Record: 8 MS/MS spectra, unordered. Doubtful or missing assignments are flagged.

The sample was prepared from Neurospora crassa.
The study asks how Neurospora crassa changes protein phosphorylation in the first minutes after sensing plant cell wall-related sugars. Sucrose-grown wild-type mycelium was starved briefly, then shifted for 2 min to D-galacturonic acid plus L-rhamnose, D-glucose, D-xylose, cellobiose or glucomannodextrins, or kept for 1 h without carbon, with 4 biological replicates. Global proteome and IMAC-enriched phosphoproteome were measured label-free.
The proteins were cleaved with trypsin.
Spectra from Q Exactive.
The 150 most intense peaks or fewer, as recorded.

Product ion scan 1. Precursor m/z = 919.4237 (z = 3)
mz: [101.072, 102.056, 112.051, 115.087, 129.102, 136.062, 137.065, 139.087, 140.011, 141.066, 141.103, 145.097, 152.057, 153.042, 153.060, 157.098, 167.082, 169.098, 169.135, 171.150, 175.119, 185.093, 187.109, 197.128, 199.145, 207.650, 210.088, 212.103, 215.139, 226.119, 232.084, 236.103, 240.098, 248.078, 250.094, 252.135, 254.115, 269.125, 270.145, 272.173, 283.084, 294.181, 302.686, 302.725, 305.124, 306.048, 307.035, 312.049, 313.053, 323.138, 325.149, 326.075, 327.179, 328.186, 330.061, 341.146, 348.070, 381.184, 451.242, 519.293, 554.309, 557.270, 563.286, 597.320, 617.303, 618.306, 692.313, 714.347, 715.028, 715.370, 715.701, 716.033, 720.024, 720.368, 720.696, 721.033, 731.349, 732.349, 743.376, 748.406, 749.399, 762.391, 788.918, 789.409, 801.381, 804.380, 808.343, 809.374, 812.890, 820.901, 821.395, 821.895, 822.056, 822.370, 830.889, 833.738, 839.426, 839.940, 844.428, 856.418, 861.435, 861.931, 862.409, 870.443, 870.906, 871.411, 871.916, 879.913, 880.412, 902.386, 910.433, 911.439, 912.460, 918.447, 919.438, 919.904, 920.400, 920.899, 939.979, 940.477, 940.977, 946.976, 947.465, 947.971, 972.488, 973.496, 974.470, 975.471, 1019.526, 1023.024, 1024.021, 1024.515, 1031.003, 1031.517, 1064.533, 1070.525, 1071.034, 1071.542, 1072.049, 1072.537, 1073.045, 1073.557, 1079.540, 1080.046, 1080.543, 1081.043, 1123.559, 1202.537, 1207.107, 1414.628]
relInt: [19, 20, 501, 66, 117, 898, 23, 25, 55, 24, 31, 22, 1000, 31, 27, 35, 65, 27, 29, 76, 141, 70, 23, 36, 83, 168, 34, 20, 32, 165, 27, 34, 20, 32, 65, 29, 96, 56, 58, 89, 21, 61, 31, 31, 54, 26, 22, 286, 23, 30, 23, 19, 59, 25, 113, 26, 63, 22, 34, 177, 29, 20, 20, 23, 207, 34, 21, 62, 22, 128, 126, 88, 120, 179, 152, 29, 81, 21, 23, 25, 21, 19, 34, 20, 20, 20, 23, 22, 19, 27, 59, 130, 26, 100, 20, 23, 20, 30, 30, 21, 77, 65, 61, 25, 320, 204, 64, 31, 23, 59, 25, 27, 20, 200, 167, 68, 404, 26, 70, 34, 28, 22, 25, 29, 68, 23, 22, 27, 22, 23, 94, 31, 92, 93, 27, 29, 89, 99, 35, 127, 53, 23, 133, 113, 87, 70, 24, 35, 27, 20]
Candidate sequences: {"RPPQGQPSSYMANNPHARDGS(+79.97)RPR": "very low", "VVEPATPSSDAGSSTTS(+79.97)QGALNPGNSSR isolated at M+2": "very low", "VVEPATPSSDAGSSTT(+79.97)SQGALNPGNSSR isolated at M+2": "very low"}
Fragment assignments (top candidate):
y1: 175.12
y13-H3PO4++: 715.37
y2: 272.17
y15-H3PO4++: 862.41
y15-H2O++: 902.39
y5-H3PO4: 554.31
b13: 1414.63
b15-H2O++: 804.38
imm. Q: 101.07

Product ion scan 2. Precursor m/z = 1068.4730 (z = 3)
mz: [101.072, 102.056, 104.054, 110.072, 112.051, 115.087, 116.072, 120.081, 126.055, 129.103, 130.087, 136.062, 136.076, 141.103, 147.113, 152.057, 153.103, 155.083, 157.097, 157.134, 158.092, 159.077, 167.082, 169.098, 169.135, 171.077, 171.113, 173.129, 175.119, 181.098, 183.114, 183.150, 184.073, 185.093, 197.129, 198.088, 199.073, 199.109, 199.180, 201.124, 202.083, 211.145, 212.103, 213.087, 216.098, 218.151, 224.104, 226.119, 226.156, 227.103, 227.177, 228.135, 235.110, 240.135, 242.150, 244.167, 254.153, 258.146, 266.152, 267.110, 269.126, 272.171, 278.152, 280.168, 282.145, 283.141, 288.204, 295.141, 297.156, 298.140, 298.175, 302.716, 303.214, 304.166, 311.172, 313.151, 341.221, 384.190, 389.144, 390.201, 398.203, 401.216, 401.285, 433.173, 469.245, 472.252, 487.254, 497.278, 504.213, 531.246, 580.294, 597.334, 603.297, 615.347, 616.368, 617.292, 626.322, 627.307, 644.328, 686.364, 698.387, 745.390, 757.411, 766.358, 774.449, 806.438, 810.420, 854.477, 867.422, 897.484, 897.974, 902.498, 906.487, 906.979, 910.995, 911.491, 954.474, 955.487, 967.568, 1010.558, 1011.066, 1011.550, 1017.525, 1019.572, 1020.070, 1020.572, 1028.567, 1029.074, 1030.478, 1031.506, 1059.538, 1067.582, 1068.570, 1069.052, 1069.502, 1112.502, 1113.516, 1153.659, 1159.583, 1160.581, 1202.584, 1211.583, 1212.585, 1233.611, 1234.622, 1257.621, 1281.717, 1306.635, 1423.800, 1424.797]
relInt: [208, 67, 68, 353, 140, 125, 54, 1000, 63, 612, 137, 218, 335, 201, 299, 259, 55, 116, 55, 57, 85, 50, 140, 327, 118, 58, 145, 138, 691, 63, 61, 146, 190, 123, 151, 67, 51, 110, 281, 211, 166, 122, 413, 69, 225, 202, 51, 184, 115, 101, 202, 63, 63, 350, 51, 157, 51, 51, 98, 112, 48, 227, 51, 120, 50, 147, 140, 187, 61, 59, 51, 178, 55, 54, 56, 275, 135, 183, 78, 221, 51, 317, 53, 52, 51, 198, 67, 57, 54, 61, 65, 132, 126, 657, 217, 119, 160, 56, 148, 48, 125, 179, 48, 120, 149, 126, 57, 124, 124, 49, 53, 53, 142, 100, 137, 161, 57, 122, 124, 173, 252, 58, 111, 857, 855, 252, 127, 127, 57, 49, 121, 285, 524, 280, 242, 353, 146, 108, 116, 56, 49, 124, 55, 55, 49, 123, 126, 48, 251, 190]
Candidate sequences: {"LC(+57.02)DFGVS(+79.97)GELVNSVADTFVGTSTYMAPER isolated at M+1": "low", "LC(+57.02)DFGVSGELVNSVADT(+79.97)FVGTSTYMAPER isolated at M+1": "very low", "LC(+57.02)DFGVS(+79.97)GELVN(+0.98)SVADTFVGTSTYMAPER": "very low", "LC(+57.02)DFGVSGELVNS(+79.97)VADTFVGTSTYMAPER isolated at M+1": "very low"}
Protein: Mitogen activated protein kinase kinase 2 (mek-2, V5ILY0)
Location: 200-228
Fragment assignments (top candidate):
imm. F: 120.08
y1: 175.12
y10: 1112.50
imm. Y: 136.08
y3: 401.22
y4: 472.25
y3-NH3: 384.19
y5: 603.30
y7: 867.42
y11: 1211.58
y6: 766.36
y1-NH3: 158.09
b3: 389.14
imm. M: 104.05
imm. E: 102.06
y11 isotope: 1212.59
y2: 304.17

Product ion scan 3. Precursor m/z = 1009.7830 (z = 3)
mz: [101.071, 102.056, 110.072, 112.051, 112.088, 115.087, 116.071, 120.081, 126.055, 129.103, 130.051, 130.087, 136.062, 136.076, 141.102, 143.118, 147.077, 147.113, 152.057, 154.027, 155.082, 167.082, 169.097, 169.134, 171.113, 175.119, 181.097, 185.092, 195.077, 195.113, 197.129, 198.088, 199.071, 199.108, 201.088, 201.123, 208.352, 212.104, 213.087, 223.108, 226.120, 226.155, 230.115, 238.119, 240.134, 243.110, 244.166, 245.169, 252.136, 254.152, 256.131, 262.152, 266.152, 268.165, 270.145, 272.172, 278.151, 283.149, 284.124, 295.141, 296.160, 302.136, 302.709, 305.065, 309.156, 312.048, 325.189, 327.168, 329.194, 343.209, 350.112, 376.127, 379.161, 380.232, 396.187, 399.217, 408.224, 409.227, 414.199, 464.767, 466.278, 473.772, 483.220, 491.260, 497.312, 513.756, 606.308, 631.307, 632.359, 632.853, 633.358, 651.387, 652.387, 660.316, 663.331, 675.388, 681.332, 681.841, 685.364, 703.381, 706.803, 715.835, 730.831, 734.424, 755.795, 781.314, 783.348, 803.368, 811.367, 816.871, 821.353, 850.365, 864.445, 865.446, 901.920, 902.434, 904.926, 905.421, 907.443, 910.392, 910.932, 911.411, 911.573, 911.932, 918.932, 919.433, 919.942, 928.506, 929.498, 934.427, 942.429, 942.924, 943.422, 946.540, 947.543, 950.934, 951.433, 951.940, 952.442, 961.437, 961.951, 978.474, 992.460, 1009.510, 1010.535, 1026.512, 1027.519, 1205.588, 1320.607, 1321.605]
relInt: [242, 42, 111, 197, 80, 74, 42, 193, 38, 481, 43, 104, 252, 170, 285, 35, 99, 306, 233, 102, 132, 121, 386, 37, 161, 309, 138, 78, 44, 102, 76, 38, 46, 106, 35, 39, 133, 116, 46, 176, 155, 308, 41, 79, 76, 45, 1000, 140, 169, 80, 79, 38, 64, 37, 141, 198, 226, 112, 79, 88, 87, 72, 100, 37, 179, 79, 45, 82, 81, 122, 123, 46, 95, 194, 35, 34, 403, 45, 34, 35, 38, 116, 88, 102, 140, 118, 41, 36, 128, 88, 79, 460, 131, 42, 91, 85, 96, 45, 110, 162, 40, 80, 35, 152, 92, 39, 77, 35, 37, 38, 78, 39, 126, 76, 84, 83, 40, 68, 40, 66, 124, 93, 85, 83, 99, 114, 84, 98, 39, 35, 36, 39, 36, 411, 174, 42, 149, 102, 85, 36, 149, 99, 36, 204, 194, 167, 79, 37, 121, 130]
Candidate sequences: {"APTPNGENGKNQYT(+79.97)FDS(+79.97)VPPTPGPGVPK isolated at M+1": "low", "APT(+79.97)PNGENGKNQYT(+79.97)FDSVPPTPGPGVPK isolated at M+1": "very low", "APTPNGENGKNQY(+79.97)T(+79.97)FDSVPPTPGPGVPK isolated at M+1": "very low", "APTPNGENGKNQY(+79.97)TFDS(+79.97)VPPTPGPGVPK isolated at M+1": "very low"}
Fragment assignments (top candidate):
y2: 244.17
y1-H2O: 129.10
y7: 651.39
y10: 946.54
int(PGPGV): 408.22
b2: 169.10
y2-H2O: 226.16
y1: 147.11
a2: 141.10
imm. Q: 101.07
int(PTP-H2O): 278.15
imm. F: 120.08
int(PGPG): 309.16
y10 isotope: 947.54
imm. Y: 136.08
b3-H2O: 252.14
y8-H2O: 734.42
b3: 270.15
y2 isotope: 245.17
y5: 497.31
y7 isotope: 652.39
y10++: 473.77
int(GPG): 212.10
y1-NH3: 130.09
int(PTP): 296.16
int(PGV): 254.15
int(TPG-H2O): 238.12
int(TPG): 256.13
b9-NH3: 821.35
int(PGPGV) isotope: 409.23
imm. E: 102.06
b15++: 850.37
y10-H2O++: 464.77

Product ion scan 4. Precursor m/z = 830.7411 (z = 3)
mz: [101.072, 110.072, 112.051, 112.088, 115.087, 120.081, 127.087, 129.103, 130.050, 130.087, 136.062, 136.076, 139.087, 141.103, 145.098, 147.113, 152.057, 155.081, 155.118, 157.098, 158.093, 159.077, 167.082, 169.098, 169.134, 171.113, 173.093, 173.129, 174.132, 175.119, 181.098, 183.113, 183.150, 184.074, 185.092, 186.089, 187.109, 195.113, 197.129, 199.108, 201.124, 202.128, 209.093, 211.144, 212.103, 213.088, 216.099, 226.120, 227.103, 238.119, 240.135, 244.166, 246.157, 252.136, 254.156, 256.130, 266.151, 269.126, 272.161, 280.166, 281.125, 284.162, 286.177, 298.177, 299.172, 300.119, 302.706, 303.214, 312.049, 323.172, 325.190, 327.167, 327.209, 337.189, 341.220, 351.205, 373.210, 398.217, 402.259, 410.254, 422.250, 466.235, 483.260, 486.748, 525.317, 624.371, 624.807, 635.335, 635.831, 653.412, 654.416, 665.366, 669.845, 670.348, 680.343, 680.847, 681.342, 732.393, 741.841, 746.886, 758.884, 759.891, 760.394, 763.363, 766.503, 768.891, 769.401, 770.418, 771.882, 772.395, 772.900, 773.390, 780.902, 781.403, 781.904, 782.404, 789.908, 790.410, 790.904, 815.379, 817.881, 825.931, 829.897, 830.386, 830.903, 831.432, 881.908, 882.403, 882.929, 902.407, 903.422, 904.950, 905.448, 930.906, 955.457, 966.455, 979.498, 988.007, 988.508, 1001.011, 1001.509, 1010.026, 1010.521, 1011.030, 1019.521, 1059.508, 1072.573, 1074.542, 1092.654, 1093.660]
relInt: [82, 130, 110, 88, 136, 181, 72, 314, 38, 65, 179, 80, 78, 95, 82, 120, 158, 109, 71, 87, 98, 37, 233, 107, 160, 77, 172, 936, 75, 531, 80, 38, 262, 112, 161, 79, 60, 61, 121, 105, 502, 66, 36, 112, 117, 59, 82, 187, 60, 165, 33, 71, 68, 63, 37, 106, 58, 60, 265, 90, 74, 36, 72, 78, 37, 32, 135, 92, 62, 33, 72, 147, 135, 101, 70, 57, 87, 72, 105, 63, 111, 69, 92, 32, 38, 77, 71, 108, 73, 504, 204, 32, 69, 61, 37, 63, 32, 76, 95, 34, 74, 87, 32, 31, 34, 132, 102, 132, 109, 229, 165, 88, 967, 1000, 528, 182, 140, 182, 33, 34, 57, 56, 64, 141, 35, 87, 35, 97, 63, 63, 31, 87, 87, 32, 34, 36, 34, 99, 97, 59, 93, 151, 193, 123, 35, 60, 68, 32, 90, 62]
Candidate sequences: {"SIATPLSANPTS(+79.97)PISPTQEDARR isolated at M+1": "medium", "SIATPLSANPTSPIS(+79.97)PTQEDARR isolated at M+1": "very low"}
Protein: HTH CENPB-type domain-containing protein (NCU00392, Q7RYR8)
Location: 479-501
Fragment assignments (top candidate):
a2: 173.13
y1: 175.12
b2: 201.12
b3: 272.16
y19-H3PO4++ isotope: 1010.52
y19-H3PO4++: 1010.03
int(PTQ): 327.17
y14-H3PO4++: 768.89
y19-H3PO4++ 2nd isotope: 1011.03
y11++: 635.34
y3: 402.26
y1-NH3: 158.09
int(PLSAN): 483.26
int(PLS-H2O): 280.17
imm. R-NH3: 112.09
b4: 373.21
y17-H3PO4++: 904.95
y17-H3PO4++ isotope: 905.45
imm. Q: 101.07
int(PLS): 298.18
a2 isotope: 174.13
y11++ isotope: 635.83
int(IAT): 286.18
a3: 244.17
y12-H3PO4++: 669.85
b2 isotope: 202.13
y12-H3PO4++ isotope: 670.35
y9: 1059.51
y14++: 817.88
b2-H2O: 183.11
y8-NH3: 955.46
y8++: 486.75

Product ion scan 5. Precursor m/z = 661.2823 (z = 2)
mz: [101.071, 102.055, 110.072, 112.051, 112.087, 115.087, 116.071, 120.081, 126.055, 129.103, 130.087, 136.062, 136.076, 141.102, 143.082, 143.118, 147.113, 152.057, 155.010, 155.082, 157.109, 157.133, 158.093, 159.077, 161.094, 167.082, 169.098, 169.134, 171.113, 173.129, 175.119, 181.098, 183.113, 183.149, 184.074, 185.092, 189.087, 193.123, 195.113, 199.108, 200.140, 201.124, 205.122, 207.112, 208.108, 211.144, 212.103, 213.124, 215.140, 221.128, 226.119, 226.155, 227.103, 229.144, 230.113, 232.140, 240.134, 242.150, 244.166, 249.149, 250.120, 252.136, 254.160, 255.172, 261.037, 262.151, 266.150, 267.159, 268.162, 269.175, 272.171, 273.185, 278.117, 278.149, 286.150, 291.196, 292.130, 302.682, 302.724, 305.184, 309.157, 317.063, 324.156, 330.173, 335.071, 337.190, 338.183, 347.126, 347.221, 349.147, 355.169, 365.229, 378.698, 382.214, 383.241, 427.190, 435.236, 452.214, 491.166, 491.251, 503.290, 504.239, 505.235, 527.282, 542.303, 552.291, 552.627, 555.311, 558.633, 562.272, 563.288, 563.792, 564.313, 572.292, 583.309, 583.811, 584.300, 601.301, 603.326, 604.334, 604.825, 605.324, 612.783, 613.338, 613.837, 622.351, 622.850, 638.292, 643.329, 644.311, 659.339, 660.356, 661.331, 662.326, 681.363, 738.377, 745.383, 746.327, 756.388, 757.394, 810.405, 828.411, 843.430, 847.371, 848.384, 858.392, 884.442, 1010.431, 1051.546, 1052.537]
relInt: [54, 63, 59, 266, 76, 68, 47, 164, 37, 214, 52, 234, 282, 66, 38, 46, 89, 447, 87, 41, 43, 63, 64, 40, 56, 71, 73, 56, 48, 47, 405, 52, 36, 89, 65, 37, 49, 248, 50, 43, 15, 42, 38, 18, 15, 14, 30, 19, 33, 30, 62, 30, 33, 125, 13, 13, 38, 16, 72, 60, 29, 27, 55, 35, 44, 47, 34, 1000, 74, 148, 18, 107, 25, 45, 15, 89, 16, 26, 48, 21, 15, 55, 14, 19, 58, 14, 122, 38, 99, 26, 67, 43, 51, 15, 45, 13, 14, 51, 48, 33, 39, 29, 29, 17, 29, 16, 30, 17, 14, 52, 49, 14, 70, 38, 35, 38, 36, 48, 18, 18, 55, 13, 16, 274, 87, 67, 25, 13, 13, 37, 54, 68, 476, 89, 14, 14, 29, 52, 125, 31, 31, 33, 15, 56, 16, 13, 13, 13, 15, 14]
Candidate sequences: unassigned

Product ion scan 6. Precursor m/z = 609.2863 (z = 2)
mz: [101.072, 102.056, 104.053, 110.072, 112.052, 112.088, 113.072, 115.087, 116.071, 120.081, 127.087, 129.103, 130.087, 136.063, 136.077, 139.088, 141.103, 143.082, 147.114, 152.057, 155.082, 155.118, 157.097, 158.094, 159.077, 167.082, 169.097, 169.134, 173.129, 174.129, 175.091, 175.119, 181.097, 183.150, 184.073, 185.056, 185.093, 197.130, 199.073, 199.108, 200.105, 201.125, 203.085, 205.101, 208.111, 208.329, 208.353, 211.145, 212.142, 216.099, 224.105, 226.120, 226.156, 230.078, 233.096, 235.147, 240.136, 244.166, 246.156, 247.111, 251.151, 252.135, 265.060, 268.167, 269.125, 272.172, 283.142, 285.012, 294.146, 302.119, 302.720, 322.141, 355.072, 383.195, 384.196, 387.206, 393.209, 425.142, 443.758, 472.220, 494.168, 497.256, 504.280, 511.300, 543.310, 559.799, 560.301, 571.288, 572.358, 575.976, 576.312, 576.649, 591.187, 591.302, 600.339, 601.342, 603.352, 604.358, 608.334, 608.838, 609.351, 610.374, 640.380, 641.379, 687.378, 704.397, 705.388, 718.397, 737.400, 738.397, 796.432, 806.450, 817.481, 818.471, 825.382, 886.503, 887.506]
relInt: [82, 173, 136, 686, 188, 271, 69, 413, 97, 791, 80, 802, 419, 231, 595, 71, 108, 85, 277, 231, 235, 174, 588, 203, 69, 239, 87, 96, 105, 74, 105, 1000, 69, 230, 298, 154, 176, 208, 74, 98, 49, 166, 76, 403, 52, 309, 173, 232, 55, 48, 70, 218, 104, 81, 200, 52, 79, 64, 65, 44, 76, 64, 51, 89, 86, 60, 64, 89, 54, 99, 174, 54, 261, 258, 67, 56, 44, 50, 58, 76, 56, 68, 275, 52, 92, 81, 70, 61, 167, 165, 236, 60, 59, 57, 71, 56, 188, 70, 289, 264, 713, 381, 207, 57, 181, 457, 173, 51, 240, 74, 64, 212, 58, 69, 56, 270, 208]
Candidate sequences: {"TMS(+79.97)LTVSLER isolated at M+1": "high"}
Mods: phosphorylation on S3
Matched intensity: 21%
Protein: Proteophosphoglycan ppg4 (NCU02172, Q7SEP5)
Location: 812-821
Fragment assignments:
y1: 175.12
y6: 704.40
a2: 205.10
y4: 504.28
imm. R-NH3: 112.09
y8-H3PO4: 886.50
y8-H3PO4 isotope: 887.51
y1-NH3: 158.09
b2: 233.10
y5: 603.35
imm. E: 102.06
imm. M: 104.05
b3-H3PO4: 302.12
precursor-H3PO4++: 559.80
precursor-H3PO4++ isotope: 560.30
y5 isotope: 604.36
y7: 817.48
y8-H3PO4++: 443.76

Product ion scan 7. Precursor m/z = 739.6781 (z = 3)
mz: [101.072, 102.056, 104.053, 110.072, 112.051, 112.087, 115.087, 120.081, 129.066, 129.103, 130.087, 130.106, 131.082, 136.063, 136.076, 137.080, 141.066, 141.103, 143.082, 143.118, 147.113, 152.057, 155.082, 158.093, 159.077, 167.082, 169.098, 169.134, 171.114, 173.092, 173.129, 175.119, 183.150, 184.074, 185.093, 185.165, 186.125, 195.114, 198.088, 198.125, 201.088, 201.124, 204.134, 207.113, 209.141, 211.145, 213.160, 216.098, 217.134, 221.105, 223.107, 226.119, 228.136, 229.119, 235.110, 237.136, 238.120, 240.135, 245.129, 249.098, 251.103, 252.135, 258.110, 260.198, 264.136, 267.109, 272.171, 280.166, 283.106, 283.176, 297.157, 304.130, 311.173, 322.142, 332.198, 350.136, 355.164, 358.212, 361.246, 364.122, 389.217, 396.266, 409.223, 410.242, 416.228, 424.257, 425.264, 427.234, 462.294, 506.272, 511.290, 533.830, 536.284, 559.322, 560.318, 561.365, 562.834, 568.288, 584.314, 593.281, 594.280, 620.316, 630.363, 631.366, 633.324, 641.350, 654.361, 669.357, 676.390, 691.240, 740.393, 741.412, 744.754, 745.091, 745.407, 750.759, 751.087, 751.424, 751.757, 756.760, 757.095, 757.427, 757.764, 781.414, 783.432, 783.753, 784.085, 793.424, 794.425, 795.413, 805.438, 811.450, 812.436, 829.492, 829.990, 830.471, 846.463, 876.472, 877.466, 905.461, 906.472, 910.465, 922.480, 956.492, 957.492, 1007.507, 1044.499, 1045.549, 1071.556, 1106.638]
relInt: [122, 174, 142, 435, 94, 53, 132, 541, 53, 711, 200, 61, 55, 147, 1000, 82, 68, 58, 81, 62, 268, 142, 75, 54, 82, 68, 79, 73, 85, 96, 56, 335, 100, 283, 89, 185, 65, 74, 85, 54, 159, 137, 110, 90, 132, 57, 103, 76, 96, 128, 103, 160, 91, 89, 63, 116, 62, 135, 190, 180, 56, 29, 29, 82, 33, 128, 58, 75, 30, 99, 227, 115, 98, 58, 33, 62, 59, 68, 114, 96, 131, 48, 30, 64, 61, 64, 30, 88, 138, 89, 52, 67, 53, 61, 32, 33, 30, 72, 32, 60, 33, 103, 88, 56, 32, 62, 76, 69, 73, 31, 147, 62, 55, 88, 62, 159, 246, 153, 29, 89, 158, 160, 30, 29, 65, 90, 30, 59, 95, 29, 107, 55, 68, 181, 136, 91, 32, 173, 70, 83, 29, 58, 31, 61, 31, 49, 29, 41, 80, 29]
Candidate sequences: {"ASGLLSS(+79.97)AAAEGNMAEDVTTLK isolated at M+1": "low", "ASGLLS(+79.97)SAAAEGNMAEDVTTLK isolated at M+1": "very low", "AS(+79.97)GLLSSAAAEGNMAEDVTTLK isolated at M+1": "very low"}
Protein: DUF7603 domain-containing protein (NCU02049, Q7SF29)
Location: 1295-1316
Fragment assignments (top candidate):
y1-H2O: 129.10
y1: 147.11
y1-NH3: 130.09
imm. E: 102.06
y8: 876.47
imm. M: 104.05
y4: 462.29
y3: 361.25
y7: 805.44
b4-H2O: 311.17
b3-H2O: 198.09
b2: 159.08
y2: 260.20
b3: 216.10
y6: 676.39
b8-H3PO4: 669.36
b2-H2O: 141.07
b5-H2O: 424.26
y1-H2O isotope: 130.11
a2: 131.08
b6-H2O: 511.29
y9: 1007.51
y5: 561.37
b5-H2O isotope: 425.26

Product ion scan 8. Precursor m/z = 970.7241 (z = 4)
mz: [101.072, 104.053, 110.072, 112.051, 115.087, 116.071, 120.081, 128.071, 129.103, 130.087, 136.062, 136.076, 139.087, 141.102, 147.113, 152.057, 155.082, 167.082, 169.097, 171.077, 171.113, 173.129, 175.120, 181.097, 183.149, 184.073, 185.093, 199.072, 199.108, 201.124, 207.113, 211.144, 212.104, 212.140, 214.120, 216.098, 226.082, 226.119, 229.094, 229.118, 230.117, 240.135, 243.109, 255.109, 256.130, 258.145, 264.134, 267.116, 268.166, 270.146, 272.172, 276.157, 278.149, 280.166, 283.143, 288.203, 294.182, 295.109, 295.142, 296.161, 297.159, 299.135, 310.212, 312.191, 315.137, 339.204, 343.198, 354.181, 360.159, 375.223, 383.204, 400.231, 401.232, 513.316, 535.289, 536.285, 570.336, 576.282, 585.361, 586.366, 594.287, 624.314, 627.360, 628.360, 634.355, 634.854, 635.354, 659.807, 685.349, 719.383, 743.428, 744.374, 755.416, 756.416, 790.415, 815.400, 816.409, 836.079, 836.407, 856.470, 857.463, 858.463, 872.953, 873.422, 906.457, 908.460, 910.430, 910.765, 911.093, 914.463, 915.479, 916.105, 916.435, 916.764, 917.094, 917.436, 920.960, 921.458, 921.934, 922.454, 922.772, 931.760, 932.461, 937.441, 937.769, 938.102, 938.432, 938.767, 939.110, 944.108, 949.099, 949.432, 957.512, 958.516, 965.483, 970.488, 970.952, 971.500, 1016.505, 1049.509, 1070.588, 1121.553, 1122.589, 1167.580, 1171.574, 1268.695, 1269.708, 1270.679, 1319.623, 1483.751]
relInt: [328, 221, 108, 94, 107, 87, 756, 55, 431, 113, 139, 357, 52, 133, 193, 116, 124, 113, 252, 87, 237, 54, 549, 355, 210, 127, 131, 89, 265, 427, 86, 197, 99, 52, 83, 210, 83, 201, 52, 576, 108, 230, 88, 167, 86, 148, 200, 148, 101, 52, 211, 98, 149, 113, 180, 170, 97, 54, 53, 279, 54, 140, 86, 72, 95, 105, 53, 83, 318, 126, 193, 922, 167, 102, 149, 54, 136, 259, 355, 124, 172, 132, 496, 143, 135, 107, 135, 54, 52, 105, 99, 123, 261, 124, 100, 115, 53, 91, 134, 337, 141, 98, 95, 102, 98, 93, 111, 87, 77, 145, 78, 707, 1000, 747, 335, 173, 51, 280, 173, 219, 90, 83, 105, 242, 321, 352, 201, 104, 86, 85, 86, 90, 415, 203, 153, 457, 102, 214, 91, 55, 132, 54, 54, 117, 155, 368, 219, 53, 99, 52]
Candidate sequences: {"TS(+79.97)QPPTPAAVSFGFQNNPTVSSVNTPTLTTQGGLPQR isolated at M+2": "low", "TSQPPT(+79.97)PAAVSFGFQNNPTVSSVNTPTLTTQGGLPQR isolated at M+2": "very low", "T(+79.97)SQPPTPAAVSFGFQNNPTVSSVNTPTLTTQGGLPQR isolated at M+2": "very low"}
Fragment assignments (top candidate):
y3: 400.23
imm. F: 120.08
y1: 175.12
y6: 627.36
y9: 957.51
y12: 1268.70
y8: 856.47
imm. Q: 101.07
int(PPT): 296.16
y7: 755.42
int(PAA): 240.14
y12 isotope: 1269.71
y9 isotope: 958.52
y3-NH3: 383.20
b6-H3PO4: 594.29
y3 isotope: 401.23
int(PPT-H2O): 278.15
int(PPTPAA): 535.29
int(AVS): 258.15
y6 isotope: 628.36
b3-H3PO4: 299.14
y5: 570.34
y10: 1070.59
y7 isotope: 756.42
int(LPQ): 339.20
y4: 513.32
int(GLP): 268.17
int(PTL-H2O): 294.18
int(QGG): 243.11
b2-H3PO4: 171.08
int(PTL): 312.19
int(TPA): 270.15